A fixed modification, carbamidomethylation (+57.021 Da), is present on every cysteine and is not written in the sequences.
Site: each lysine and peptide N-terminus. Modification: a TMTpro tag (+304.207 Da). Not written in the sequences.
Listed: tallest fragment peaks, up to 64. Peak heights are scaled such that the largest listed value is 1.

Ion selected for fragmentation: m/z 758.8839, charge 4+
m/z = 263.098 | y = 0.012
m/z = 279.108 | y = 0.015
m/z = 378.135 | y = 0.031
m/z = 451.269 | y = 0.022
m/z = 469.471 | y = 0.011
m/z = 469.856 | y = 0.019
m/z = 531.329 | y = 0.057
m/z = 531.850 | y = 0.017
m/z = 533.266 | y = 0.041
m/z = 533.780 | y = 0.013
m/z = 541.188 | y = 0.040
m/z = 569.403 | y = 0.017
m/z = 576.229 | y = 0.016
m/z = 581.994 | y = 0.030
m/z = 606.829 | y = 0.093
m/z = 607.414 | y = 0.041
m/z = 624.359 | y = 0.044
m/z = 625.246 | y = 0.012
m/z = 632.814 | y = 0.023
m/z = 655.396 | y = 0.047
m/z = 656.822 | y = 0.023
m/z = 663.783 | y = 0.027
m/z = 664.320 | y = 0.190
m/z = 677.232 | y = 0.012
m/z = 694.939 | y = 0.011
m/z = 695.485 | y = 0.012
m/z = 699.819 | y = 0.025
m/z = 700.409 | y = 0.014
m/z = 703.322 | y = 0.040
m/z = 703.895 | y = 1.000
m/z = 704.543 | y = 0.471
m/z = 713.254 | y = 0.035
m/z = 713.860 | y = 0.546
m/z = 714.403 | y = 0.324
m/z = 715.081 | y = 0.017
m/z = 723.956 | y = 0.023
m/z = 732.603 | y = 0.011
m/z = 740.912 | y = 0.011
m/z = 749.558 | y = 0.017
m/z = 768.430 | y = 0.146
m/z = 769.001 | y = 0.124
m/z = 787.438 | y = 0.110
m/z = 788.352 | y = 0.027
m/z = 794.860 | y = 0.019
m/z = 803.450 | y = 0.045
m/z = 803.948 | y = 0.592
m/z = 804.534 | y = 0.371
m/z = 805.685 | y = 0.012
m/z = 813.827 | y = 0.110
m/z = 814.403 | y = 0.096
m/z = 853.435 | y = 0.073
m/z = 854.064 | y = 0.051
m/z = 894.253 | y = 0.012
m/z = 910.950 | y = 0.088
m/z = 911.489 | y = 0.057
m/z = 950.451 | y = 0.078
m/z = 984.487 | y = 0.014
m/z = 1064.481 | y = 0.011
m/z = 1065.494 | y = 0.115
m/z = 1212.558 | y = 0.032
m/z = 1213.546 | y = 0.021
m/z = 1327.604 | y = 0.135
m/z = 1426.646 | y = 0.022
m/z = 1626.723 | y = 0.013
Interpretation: DGFYYDFDVAEPFTPEDLKR
Assignment confidence: 99%
Modified residues: only the fixed ones
Calculated mass: 3031.5100 Da
Precursor mass error: -1.2 ppm
Protein's organism: Streptomyces formicae
Precursor neutral mass: 3031.506 Da
Assigned peaks: 607.414 y2+, 531.329 y6++, 655.396 y8++, 703.895 y9++, 768.430 y10++, 803.948 y11++, 984.487 y14++, 950.451 b5+, 1065.494 b6+, 1212.558 b7+, 1327.604 b8+, 1426.646 b9+, 1626.723 b11+, 378.135 internal DFD, 541.188 internal YDFD, 1213.546 b7+ isotope

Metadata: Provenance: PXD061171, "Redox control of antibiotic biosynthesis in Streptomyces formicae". Sample: Streptomyces formicae. Biomass from SFM agar (5 days, cellophane) lysed in SDS, chloroform/methanol precipitation, trypsin digestion in SDC, TMT16plex labelling, pooled, high-pH reversed-phase fractionation, LC-MS/MS on Orbitrap Eclipse. Experimental condition: material: whole-cell biomass; medium: SFM agar; time: 5 days growth. Enzyme used for proteolysis: trypsin. Fragment spectra were generated by CID and measured on Orbitrap Eclipse.